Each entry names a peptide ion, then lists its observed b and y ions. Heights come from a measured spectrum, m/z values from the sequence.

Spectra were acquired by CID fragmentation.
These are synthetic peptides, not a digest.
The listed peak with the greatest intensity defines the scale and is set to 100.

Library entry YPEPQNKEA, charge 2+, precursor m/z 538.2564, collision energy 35
219.10 10% y(2)
261.12 12% b(2)
347.19 5% y(3)
390.17 37% b(3)
408.20 5% y(7)^2+
429.21 100% b(7)^2+
456.72 44% y(8)^2+
461.24 7% y(4)
487.22 5% b(4)
493.73 61% b(8)^2+
615.28 7% b(5)
686.35 61% y(6)
729.32 7% b(6)
815.39 12% y(7)
857.42 32% b(7)
912.44 7% y(8)

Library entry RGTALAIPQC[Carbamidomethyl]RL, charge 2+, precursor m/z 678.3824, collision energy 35
386.21 6% b(4)
390.74 35% b(8)^2+
499.30 6% b(5)
570.34 59% b(6)
571.82 12% y(10)^2+
576.29 12% y(4)
612.84 100% b(11)^2+
673.35 18% y(5)
683.42 35% b(7)
780.47 12% b(8)
786.43 12% y(6)
857.47 12% y(7)
908.53 12% b(9)
1068.56 6% b(10)
1199.66 18% y(11)

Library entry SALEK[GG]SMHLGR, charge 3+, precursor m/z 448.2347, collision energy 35
159.08 6% b(2)
232.14 2% y(2)
241.65 3% y(4)^2+
272.16 4% b(3)
307.17 2% y(5)^2+
345.22 4% y(3)
350.68 6% y(6)^2+
401.20 2% b(4)
431.21 2% b(7)^2+
471.75 23% y(7)^2+
482.28 3% y(4)
499.74 2% b(8)^2+
536.27 44% y(8)^2+
556.28 1% b(9)^2+
592.81 100% y(9)^2+
613.32 3% y(5)
628.33 5% y(10)^2+
643.34 3% b(5)
700.36 2% y(6)

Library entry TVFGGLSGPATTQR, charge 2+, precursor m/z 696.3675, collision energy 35
303.18 3% y(2)
348.19 2% b(3)
404.23 9% y(3)
405.21 3% b(4)
462.23 3% b(5)
505.27 7% y(4)
522.78 3% y(11)^2+
575.32 10% b(6)
576.31 3% y(5)
596.31 100% y(12)^2+
645.84 1% y(13)^2+
662.35 14% b(7)
673.36 28% y(6)
719.37 6% b(8)
730.38 52% y(7)
816.43 1% b(9)
817.42 56% y(8)
887.46 4% b(10)
930.50 7% y(9)
987.52 8% y(10)
988.51 9% b(11)
1044.54 13% y(11)
1089.56 1% b(12)
1191.61 8% y(12)
1217.62 2% b(13)